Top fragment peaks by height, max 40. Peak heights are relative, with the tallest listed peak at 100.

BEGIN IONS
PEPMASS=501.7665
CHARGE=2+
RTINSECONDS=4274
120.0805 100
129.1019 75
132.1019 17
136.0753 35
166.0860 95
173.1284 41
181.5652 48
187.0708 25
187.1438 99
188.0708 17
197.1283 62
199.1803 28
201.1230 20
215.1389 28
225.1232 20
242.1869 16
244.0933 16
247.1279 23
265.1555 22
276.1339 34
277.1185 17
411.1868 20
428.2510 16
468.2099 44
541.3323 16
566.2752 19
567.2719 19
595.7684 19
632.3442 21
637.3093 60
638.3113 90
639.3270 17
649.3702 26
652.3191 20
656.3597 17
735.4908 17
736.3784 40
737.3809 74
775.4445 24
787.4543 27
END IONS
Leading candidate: [Gln->pyro-Glu]-QLEGGLKQF
Probability: 0.99
Modified residues: cyclisation to pyroglutamate on the N-terminus
Calculated monoisotopic mass: 1001.5182 Da
Precursor mass error: +0.3 ppm
From protein: Alpha-2-macroglobulin (A2M, P01023)
Taxon: Homo sapiens
Residues the ladder does not order: Q1-L2, L6-Q8
Peaks accounted for: y1+ +F (166.0860); y6+ (649.3702); b2+ +[Gln->pyro-Glu]-QL (225.1232); b4+ +EG (411.1868); b5+ +G (468.2099); y2-H2O+ (276.1339); y2-NH3+ (277.1185); y6-NH3+ (632.3442); a2+ (197.1283); internal-EGG (244.0933); immonium F (120.0805)

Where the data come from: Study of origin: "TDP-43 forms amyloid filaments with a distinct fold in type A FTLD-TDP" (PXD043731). The sample was sourced from Homo sapiens. Peptides were generated by digestion with chymotrypsin. The peptide ions were fragmented by HCD; the mass spectrometer was Orbitrap Eclipse.